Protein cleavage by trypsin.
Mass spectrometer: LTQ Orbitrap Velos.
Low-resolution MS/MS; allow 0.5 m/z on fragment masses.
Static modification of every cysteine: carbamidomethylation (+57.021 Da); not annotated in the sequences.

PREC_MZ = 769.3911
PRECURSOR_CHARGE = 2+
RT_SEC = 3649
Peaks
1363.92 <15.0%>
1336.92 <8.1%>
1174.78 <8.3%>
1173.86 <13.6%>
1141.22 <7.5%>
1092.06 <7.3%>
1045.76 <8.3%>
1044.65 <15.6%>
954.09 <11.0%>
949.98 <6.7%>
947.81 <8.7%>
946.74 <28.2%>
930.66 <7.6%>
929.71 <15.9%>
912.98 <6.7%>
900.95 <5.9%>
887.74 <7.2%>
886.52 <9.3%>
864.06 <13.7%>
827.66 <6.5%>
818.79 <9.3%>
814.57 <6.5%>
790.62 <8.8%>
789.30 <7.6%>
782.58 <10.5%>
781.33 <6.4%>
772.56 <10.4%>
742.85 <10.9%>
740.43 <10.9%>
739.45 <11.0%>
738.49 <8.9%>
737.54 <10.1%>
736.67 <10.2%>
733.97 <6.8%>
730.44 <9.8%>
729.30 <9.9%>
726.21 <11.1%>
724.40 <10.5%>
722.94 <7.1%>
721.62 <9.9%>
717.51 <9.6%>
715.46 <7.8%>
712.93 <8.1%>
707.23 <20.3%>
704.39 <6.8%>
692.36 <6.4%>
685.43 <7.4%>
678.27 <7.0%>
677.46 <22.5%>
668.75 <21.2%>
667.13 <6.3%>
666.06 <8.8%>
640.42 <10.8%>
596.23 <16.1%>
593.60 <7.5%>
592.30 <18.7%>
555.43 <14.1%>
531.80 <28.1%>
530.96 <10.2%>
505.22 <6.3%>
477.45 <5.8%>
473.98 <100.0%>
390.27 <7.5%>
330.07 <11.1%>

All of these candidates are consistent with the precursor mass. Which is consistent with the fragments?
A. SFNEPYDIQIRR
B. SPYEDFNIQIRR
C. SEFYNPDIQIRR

B, SPYEDFNIQIRR. Matched b and y ions by option: 5 for A, 11 for B and 5 for C.

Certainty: 99%
Fragment assignments:
473.98 → y7^2
946.74 → y7
677.46 → y10^2
592.30 → b5
596.23 → y9^2
929.71 → y7-NH3
1044.65 → y8-NH3
1363.92 → b11
555.43 → y4-NH3
726.21 → y11^2
739.45 → b6
782.58 → y6-NH3
947.81 → y7 iso1
1045.76 → y8-NH3 iso1
930.66 → y7-NH3 iso1
685.43 → y5
477.45 → b4